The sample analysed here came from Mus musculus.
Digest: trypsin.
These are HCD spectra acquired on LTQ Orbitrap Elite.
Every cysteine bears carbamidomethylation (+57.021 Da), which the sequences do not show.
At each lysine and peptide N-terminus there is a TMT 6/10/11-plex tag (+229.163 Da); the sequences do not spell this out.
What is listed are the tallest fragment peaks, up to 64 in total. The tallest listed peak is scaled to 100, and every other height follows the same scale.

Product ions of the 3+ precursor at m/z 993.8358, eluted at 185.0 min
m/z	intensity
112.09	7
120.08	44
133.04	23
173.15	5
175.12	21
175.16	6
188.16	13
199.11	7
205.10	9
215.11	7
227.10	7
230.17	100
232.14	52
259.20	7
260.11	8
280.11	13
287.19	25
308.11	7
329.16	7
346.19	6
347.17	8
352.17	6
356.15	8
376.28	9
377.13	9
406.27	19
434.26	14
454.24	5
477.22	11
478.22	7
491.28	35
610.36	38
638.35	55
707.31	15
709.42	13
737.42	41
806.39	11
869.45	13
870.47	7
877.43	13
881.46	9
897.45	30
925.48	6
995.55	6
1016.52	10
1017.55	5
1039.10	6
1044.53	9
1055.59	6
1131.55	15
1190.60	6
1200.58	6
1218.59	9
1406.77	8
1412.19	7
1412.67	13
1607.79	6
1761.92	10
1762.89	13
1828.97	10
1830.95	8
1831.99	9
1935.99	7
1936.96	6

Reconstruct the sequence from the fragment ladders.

The 3+ precursor at m/z 993.8358 corresponds to a neutral mass of 2978.486 Da.

The y-ion series, read from the C-terminus, with a start of 19.018 (water plus a proton):
y1 175.12: +156.10 = R
y2 232.14: +57.02 = G
y3 346.19: +114.05 = N
y4 477.22: +131.03 = M
y6 707.31: +230.09 = possibly E + T, or M + V (order not shown)
y7 806.39: +99.08 = V
y8 877.43: +71.04 = A
y? 1406.77: +529.34 = an open gap
y? 1761.92: +355.15 = an open gap
y? 1935.99: +174.07 = a gap consistent with S + S
Intact peptide (MH+) less the final y ion: 1043.50 = an open gap

The b series goes from the N-terminus, and its starting value is a proton (1.007):
b1 287.19: +286.18 = G with the terminal +229.16
b2 434.26: +147.07 = F
b3 491.28: +57.02 = G
b4 638.35: +147.07 = F
b5 737.42: +99.07 = V
b6 897.45: +160.03 = C(+57.02)
b7 1044.53: +147.08 = F
b8 1131.55: +87.02 = S
b9 1218.59: +87.04 = S

Partial sequence: GFGFVCFSS[355.15 Da][529.34 Da]AV[230.09 Da]MNGR.

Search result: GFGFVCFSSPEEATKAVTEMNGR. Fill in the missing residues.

355.15: PEE, 355.138 by calculation
529.34: ATK(tmt), 529.343 by calculation
230.09: TE, 230.090 by calculation
Total: 2978.467 Da calculated, 2978.486 Da from the precursor.

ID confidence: confident
Ions assigned: 175.12 [y1], 232.14 [y2], 346.19 [y3], 477.22 [y4], 707.31 [y6], 806.39 [y7], 877.43 [y8], 1406.77 [y11], 1761.92 [y14], 881.46 [y14 2+], 1935.99 [y16], 287.19 [b1], 434.26 [b2], 491.28 [b3], 638.35 [b4], 737.42 [b5], 897.45 [b6], 1044.53 [b7], 1131.55 [b8], 1218.59 [b9], 215.11 [y2-NH3], 329.16 [y3-NH3], 1830.95 [y15-H2O], 1200.58 [b9-H2O], 259.20 [a1], 406.27 [a2], 610.36 [a4], 709.42 [a5], 1016.52 [a7], 199.11 [int. PE-CO], 205.10 [int. FG], 227.10 [int. PE], 260.11 [int. VC], 280.11 [int. CF-CO], 308.11 [int. CF], 352.17 [int. FGF], 356.15 [int. PEE], 112.09 [immonium R-NH3], 120.08 [immonium F], 133.04 [immonium C(cam)], 230.17 [whole tag]